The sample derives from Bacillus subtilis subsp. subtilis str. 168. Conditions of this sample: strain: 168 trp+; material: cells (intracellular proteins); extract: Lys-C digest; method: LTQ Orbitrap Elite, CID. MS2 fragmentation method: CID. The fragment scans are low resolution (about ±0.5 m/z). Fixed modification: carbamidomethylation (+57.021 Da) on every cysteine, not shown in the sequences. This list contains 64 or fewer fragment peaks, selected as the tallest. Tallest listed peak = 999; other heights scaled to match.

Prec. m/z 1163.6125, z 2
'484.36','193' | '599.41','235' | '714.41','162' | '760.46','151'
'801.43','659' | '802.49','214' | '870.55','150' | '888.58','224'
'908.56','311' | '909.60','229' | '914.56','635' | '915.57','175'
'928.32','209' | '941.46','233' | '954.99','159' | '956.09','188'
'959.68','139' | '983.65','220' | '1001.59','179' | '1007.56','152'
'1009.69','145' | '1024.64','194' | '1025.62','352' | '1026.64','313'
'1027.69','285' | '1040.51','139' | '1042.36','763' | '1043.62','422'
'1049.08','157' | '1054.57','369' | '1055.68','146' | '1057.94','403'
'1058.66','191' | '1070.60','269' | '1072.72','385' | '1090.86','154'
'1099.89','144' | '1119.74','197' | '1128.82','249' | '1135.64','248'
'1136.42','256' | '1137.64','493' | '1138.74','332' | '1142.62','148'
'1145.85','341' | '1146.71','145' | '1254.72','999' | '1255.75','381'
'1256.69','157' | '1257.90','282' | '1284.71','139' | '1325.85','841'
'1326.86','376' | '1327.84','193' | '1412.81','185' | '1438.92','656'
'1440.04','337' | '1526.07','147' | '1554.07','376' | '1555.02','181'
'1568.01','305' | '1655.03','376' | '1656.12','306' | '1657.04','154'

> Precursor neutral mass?
Applying (m/z − 1.00728) × 2 yields 2325.210 Da.

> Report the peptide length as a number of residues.
Residues: 22.

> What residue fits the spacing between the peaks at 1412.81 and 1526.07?
Delta = 113.26; match: leucine or isoleucine (L/I) (residue mass 113.08).

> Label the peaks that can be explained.
484.36	y4
599.41	y5 +D
714.41	y6 +D
801.43	y7 +S
914.56	y8 +I
1042.36	y9 +Q
1254.72	y11 +VL
1325.85	y12 +A
1438.92	y13 +L
1554.07	y14 +D
1655.03	y15 +T
928.32	y17++ +SL
1057.94	y20++ +GSD
888.58	b9
1001.59	b10 +L
1072.72	b11 +A
1284.71	b13 +VL
1412.81	b14 +Q
1526.07	b15 +I
1090.86	b21++
1024.64	y9-H2O
870.55	b9-H2O
983.65	b10-H2O
1054.57	b11-H2O
802.49	y7 M+1
915.57	y8 M+1
1055.68	b11-H2O M+1
1255.75	y11 M+1
1326.86	y12 M+1
1440.04	y13 M+1
1555.02	y14 M+1
1656.12	y15 M+1

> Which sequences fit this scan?
LVGSDSLTDLAVLQISDDHVTK
Match probability: 99%

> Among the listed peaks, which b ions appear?
b9, b10, b11, b13, b14, b15 and b21.

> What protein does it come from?
Serine protease Do-like HtrA (htrA, O34358), residues 201 to 222.